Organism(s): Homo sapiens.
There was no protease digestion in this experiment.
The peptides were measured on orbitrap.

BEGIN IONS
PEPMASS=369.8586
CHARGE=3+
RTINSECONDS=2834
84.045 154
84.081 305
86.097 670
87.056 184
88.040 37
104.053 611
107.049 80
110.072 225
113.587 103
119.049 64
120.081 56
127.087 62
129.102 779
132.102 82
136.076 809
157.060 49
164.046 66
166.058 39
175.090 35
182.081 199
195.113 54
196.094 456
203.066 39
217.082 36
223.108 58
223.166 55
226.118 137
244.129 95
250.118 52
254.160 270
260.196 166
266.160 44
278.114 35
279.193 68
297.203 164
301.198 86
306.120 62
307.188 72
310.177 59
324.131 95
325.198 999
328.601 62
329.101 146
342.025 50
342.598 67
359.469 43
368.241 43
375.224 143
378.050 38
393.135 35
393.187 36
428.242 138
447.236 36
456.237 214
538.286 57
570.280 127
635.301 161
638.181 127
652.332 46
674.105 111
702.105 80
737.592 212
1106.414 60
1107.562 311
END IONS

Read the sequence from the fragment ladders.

The precursor at m/z 369.8586 with charge 3+ has a neutral mass of 1106.554 Da.

The y series is read from the C-terminus and starts from water plus a proton (19.018):
y1 132.102: +113.084 = L/I
y2 260.196: +128.094 = K
y3 375.224: +115.028 = D
y4 538.286: +163.062 = Y
y5 652.332: +114.046 = N
The last y ion falls 455.23 short of MH+, which corresponds to an open gap

b ladder, starting at 1.007 for a proton, read from the N-terminus:
b2 254.160: +253.153 = a gap that fits P + R (order open)
b3 325.198: +71.038 = A
b4 456.237: +131.039 = M
b5 570.280: +114.043 = N

The steps fix (253.153 Da)AMNYDKL, where a mass stands for residues that they leave open. Each L may be isoleucine.

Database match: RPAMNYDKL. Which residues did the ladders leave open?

RP weighs 253.154, for the gap of 253.153.
Its calculated mass is 1106.554 Da, and the precursor gives 1106.554.

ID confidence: firm
What each peak is: 325.198 b3, 136.076 imm Y, 86.097 imm L/I, 104.053 imm M, 1107.562 precursor, 84.081 imm K-NH3, 254.160 b2, 456.237 b4, 87.056 imm N, 260.196 y2, 297.203 a3, 635.301 y5-NH3, 375.224 y3, 428.242 a4, 570.280 b5, 244.129 int DK, 132.102 y1, 307.188 b3-H2O, 538.286 y4, 250.118 int NY-CO, 652.332 y5, 88.040 imm D, 278.114 int NY